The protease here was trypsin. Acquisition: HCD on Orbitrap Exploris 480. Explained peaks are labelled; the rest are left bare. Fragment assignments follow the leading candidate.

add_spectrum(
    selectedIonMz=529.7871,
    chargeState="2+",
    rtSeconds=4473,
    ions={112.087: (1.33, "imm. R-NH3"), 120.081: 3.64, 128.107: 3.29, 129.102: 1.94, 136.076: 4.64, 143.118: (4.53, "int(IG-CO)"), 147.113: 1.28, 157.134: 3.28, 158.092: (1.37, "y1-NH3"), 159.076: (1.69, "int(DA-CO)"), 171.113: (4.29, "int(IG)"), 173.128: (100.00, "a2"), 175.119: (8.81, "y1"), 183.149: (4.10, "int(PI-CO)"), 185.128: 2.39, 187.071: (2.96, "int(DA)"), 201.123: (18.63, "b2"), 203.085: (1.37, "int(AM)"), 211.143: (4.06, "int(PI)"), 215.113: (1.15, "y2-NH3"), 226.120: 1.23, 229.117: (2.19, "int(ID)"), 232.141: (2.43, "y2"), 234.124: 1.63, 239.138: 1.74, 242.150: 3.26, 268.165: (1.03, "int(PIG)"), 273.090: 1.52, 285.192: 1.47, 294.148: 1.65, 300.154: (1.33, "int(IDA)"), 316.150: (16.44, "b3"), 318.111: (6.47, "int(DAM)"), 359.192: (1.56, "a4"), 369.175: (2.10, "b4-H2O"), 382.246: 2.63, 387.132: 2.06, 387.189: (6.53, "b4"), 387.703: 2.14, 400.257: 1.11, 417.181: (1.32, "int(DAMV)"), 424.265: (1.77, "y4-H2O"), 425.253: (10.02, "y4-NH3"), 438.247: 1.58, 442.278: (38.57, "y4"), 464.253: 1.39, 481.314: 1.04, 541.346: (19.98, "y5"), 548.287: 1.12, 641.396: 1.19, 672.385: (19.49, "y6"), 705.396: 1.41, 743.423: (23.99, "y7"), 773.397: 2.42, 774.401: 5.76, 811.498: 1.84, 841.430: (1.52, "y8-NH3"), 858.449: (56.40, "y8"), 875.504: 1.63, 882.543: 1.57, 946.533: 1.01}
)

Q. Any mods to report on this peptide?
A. No, nothing to report.

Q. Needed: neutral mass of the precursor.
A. Applying (m/z − 1.00728) × 2 yields 1057.560 Da.

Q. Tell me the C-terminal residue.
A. R = arginine.

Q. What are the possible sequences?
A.
1. SIDAMVPIGR (0.99)
Further peaks fit a co-eluting peptide: IAGILQGIM[Oxidation]K (2+, m/z 530.32): 147.113 y1 | 185.128 b2 | 242.150 b3 | 294.148 y2 | 464.253 y4 | 705.396 y6 | 875.504 y8 | 946.533 y9